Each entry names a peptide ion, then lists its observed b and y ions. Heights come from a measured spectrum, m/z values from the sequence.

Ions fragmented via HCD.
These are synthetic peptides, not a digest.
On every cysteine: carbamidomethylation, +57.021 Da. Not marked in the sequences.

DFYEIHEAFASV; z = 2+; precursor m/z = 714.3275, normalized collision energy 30
118.086 29 y1
205.118 100 y2
263.103 27 b2
276.155 10 y3
423.224 3 y4
426.166 7 b3
467.701 3 b7^2
503.219 5 b8^2
555.209 12 b4
576.753 2 b9^2
668.293 4 b5
760.362 6 y7
805.352 13 b6
873.446 3 y8
934.394 28 b7
1002.489 5 y9
1005.431 55 b8
1152.500 36 b9
1165.552 7 y10
1223.537 27 b10
1310.569 4 b11

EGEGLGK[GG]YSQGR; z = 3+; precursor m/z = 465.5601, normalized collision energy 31
175.119 6 y1
187.071 19 b2
224.119 3 y4^2
232.140 18 y2
305.651 4 y5^2
360.199 26 y3
426.720 17 y6^2
447.231 89 y4
455.230 20 y7^2
511.773 7 y8^2
540.283 6 y9^2
610.294 100 y5
785.379 1 b7
852.432 3 y6
909.454 10 y7

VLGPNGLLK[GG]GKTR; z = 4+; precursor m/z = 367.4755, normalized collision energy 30
175.119 12 y1
213.160 15 b2
231.145 3 y4^2
270.181 11 b3
276.167 14 y2
352.214 45 y5^2
367.234 5 b4
399.907 12 y10^3
404.262 8 y3
408.756 96 y6^2
461.283 100 y4
465.298 13 y7^2
481.277 2 b5
493.809 25 y8^2
538.298 10 b6
550.830 18 y9^2
599.357 5 y10^2
627.867 7 y11^2
703.421 36 y5
816.505 18 y6
929.589 2 y7
986.611 3 y8

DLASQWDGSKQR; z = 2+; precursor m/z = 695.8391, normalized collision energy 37
175.119 20 y1
229.118 100 b2
300.155 32 b3
303.178 10 y2
345.680 2 y6^2
387.187 6 b4
431.272 7 y3
438.720 5 y7^2
502.749 2 y8^2
518.305 6 y4
546.265 8 y9^2
575.326 92 y5
581.784 6 y10^2
638.326 2 y11^2
690.353 53 y6
701.325 2 b6
876.432 68 y7
1004.491 17 y8
1091.523 31 y9
1162.560 17 y10

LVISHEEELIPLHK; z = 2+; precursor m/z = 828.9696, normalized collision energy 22
147.113 10 y1
213.160 11 b2
284.172 13 y2
413.276 10 b4
494.309 100 y4
607.393 14 y5
666.351 34 y11^2
679.377 11 b6
722.893 26 y12^2
755.917 28 b13^2
849.519 10 y7
937.463 13 b8
1050.547 35 b9
1107.604 13 y9
1163.631 68 b10
1373.767 11 b12

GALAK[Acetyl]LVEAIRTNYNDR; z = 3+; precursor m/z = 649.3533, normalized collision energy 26
129.066 2 b2
175.119 4 y1
242.150 20 b3
313.187 7 b4
469.726 7 y7^2
483.293 10 b5
526.268 4 y8^2
561.786 11 y9^2
596.377 5 b6
626.307 23 y10^2
675.842 59 y11^2
695.445 2 b7
732.384 100 y12^2
817.436 80 y13^2
852.955 83 y14^2
909.497 17 y15^2